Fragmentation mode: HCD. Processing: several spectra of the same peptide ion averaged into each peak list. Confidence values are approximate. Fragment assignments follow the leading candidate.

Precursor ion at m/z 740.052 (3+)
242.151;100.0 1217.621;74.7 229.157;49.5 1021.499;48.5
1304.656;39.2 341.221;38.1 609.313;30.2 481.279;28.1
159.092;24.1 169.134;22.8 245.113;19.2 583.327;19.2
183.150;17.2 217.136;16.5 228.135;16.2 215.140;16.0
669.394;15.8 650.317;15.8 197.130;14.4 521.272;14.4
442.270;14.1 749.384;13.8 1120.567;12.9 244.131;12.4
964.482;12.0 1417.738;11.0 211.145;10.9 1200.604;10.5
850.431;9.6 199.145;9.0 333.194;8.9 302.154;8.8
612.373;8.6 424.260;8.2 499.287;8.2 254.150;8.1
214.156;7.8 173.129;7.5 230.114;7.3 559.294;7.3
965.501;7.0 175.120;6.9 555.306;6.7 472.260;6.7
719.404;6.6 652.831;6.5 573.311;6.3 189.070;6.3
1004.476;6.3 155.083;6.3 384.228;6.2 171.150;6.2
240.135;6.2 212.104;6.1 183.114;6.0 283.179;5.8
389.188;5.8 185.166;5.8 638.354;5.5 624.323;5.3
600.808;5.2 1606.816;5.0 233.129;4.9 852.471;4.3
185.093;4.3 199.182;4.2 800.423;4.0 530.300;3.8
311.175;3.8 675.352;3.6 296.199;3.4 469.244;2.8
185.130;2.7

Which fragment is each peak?
1217.621 is y11, 1021.499 is y9, 1304.656 is y12, 609.313 is y11(2+), 159.092 is immonium W, 228.135 is GLG internal, 650.317 is y5, 521.272 is y4, 749.384 is y6, 1120.567 is y10, 964.482 is y8, 1417.738 is y13, 1200.604 is y11-17, 850.431 is y7, 199.145 is b2, 333.194 is y2, 254.150 is PVG internal, 965.501 is y8 M+1, 652.831 is y12(2+), 1004.476 is y9-17, 171.150 is a2, 469.244 is PVGNT internal

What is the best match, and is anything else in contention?
1) VVVTGLGM[Carboxy]LSPVGNTVESTWK	99%

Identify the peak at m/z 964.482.
The ion observed at m/z 964.482 is y8. It represents the last 8 residues (NTVESTWK), charge 1+.

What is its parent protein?
3-oxoacyl-[acyl-carrier-protein] synthase 2 (fabF, P0AAI5), residues 6 to 26.

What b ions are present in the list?
b2.